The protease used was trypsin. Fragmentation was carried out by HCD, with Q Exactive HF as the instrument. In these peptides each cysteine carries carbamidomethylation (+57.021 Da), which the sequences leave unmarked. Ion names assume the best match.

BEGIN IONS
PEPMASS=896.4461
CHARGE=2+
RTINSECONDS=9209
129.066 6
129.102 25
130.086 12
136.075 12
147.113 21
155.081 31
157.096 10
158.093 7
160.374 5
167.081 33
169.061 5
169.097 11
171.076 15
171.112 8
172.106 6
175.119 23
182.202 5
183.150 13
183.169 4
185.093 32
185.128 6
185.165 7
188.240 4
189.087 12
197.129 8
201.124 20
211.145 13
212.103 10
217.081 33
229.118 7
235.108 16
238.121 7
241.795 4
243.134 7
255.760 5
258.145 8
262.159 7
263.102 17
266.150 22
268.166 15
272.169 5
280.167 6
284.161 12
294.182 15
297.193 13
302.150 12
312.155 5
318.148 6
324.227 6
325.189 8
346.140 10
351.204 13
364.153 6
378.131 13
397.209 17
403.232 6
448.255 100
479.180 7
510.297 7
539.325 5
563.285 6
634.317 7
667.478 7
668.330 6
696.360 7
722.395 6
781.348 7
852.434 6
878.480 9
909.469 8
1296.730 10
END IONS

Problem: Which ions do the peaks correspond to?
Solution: y1 at 147.11 | y2 at 294.18 | y3 at 351.20 | y4 at 448.26 | y5 at 563.29 | y6 at 634.32 | b2 at 217.08 | b3 at 364.15 | b4 at 479.18 | y1-H2O at 129.10 | y1-NH3 at 130.09 | b3-H2O at 346.14 | a2 at 189.09 | int(GPG) at 212.10 | int(LGP) at 268.17 | int(PGF) at 302.15 | int(LGPG) at 325.19 | int(DFD) at 378.13 | int(PGLE) at 397.21 | int(PGLEI) at 510.30

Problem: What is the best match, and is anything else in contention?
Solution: TDFDLGPGLEIADPGFK, 99%

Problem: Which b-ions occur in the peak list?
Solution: b2, b3 and b4.

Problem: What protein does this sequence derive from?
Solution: Dynein axonemal heavy chain 7 (CHLRE_05g244250v5, A0A2K3DSC5), residues 2168 to 2184.

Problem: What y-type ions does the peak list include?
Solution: y1, y2, y3, y4, y5 and y6.